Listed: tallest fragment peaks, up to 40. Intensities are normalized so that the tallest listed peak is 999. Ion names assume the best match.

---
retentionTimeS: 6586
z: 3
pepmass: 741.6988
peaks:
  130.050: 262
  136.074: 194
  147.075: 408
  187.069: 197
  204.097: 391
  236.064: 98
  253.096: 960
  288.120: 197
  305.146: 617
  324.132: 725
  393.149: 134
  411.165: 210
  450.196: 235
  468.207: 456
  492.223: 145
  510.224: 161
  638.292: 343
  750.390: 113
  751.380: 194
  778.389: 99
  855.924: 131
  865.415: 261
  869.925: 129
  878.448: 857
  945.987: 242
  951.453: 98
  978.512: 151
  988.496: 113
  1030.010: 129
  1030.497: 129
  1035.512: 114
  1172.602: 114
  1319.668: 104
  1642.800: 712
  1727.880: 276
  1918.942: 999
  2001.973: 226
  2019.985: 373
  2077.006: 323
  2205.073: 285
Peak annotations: y1 (147.08), y2 (204.10), y3 (305.15), y4 (468.21), b2 (253.10), b3 (324.13), b4 (411.17), b5 (510.22), b6 (638.29), b7 (751.38), b8 (865.42), b9 (978.51), b10 (1035.51), b11 (1172.60), b16 (1642.80), b17++ (878.45), b18 (1918.94), b19 (2019.99), b20 (2077.01), y1-NH3 (130.05), y2-NH3 (187.07), y3-NH3 (288.12), y4-H2O (450.20), b4-H2O (393.15), b5-H2O (492.22), b17-NH3++ (869.93), b18-NH3++ (951.45), b19-H2O (2001.97), b20-H2O++ (1030.01), b20-NH3++ (1030.50), Imm-Y (136.07)
Top candidate: DHASVQLNIGHLDANGLYTGQ
Confidence in the match: 99%
Also possible: none found
Formula: C95H147N29O33
Intensity explained: 88%
Bond coverage: 15 of 20
Precursor neutral mass: 2222.075 Da
Order not shown by the fragments: D1-H2, L12-G16

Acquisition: The analysed material came from Arabidopsis thaliana. The proteins underwent trypsin digestion. The experiment used TripleTOF 5600 as its mass spectrometer.